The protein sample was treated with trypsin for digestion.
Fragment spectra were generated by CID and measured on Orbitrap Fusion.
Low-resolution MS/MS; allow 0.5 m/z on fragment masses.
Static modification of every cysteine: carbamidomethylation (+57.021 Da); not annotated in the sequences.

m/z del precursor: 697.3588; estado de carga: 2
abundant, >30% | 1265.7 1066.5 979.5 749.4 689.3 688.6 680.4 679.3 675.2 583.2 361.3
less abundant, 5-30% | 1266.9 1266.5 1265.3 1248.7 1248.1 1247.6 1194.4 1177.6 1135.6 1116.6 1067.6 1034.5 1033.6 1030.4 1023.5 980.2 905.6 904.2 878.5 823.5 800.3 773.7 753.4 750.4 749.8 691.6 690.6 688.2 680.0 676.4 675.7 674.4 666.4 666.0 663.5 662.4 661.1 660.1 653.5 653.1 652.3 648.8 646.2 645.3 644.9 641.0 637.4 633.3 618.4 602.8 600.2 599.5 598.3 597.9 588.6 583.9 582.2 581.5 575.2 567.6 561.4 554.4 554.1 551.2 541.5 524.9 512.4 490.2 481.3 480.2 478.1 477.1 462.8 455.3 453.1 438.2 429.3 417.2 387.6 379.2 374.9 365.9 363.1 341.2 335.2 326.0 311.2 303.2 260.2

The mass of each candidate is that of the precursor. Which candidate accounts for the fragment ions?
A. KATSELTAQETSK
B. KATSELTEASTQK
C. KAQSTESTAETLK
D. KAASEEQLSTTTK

Best fit: C
Looking at matched b and y ions, we get 8 for A, 8 for B, 21 for C and 7 for D.

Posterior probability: 99%
Fragment assignments: 260.2 = y2, 361.3 = y3, 561.4 = y5, 662.4 = y6, 749.4 = y7, 878.5 = y8, 979.5 = y9, 1066.5 = y10, 597.9 = y11++, 1265.7 = y12, 1247.6 = b12, 524.9 = y10-H2O++, 1177.6 = y11-NH3, 311.2 = b3-NH3, 1116.6 = b11-H2O, 490.2 = y4 or y9++, 688.6 = precursor-H2O++, 689.3 = precursor-NH3++, 1067.6 = y10 isotope